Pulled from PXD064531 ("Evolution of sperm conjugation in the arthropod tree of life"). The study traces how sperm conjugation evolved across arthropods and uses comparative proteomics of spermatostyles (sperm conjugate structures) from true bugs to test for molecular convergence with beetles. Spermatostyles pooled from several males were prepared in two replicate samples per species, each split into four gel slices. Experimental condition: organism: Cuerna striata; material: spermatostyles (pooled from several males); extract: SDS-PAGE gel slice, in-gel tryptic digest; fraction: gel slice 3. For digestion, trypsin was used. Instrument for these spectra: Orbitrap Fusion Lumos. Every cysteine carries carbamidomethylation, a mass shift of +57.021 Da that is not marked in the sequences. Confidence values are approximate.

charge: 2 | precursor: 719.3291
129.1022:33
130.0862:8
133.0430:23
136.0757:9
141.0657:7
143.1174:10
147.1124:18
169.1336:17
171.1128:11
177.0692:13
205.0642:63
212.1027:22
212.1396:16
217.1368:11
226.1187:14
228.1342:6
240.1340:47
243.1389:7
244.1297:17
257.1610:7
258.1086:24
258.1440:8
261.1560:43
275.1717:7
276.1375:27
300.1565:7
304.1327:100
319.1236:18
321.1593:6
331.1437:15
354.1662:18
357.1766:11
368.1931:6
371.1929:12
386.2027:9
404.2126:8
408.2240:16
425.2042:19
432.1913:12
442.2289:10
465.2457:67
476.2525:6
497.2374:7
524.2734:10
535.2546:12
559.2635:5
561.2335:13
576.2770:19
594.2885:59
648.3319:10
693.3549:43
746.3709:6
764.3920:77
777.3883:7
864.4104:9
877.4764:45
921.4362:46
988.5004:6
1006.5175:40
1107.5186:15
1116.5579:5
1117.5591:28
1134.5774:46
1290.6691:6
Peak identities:
ion	m/z
y(8)	921.4362
y(1)-H2O	129.1022
imm C(cam)	133.0430
y(1)	147.1124
b(3)	331.1437
y(9)	1107.5186
y(4)	535.2546
b(2)	171.1128
a(2)	143.1174
y(5)	648.3319
y(3)-H2O	386.2027
y(7)	864.4104
y(3)	404.2126
y(2)-NH3	258.1440
y(1)-NH3	130.0862
y(6)	777.3883
y(2)	275.1717
y(2)-H2O	257.1610
Peptide call: VACWGSELMEQK, probable
Modifications: only the fixed ones | Formula: C61H96N16O20S2 | Monoisotopic mass: 1436.6428 Da | Precursor error: +0.6 ppm | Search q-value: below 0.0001 | Measured neutral mass: 1436.644 Da | Stretches of unproven order: V1-A2
Apparently also in the isolation window: M(+15.99)GVQEIAVEGFNK, 2+, precursor 719.36. Ions: b(2) 205.0642, y(2) 261.1560, b(3) 304.1327, y(3) 408.2240, b(4) 432.1913, y(4) 465.2457, b(5) 561.2335, y(5) 594.2885, y(6) 693.3549, y(7) 764.3920, y(8) 877.4764, y(9) 1006.5175, y(10) 1134.5774, y(12) 1290.6691